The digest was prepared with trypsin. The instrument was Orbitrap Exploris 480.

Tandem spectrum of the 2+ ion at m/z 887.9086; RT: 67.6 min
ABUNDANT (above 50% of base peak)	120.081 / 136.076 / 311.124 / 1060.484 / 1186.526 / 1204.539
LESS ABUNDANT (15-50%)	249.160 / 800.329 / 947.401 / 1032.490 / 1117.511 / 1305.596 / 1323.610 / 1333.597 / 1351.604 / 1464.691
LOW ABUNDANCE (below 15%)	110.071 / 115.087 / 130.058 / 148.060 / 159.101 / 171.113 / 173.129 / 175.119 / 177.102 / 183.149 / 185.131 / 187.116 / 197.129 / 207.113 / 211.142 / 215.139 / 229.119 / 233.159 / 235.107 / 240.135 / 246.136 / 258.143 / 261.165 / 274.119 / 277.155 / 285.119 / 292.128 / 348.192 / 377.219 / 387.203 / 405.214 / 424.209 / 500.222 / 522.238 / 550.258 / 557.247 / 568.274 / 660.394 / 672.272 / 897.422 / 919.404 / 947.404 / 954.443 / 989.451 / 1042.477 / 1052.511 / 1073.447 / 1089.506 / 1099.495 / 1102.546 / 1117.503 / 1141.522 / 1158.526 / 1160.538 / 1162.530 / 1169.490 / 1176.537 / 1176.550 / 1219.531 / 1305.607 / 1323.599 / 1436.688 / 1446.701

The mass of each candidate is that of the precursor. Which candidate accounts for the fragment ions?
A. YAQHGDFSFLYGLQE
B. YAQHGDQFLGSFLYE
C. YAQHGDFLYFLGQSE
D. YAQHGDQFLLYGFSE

Candidate B. In terms of matched b and y ions, the counts are 5 for A, 14 for B, 5 for C and 8 for D.

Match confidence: almost certain, 99%
Peak assignments:
  110.071 immonium H
  120.081 immonium F
  136.076 immonium Y
  148.060 y1
  171.113 int(LG)
  207.113 a2
  235.107 b2
  240.135 int(LGS-H2O)
  249.160 int(LY-CO)
  258.143 int(LGS)
  274.119 int(GSF-H2O)
  277.155 int(LY)
  292.128 int(GSF)
  311.124 y2
  348.192 int(SFL)
  405.214 int(FLGS)
  424.209 y3
  500.222 b4
  557.247 b5
  672.272 b6
  800.329 b7
  919.404 a8
  947.401 b8
  1032.490 a9
  1042.477 b9-H2O
  1060.484 b9
  1089.506 a10
  1099.495 b10-H2O
  1117.503 b10
  1176.537 a11
  1186.526 b11-H2O
  1204.539 b11
  1323.610 a12
  1333.597 b12-H2O
  1351.604 b12
  1436.688 a13
  1464.691 b13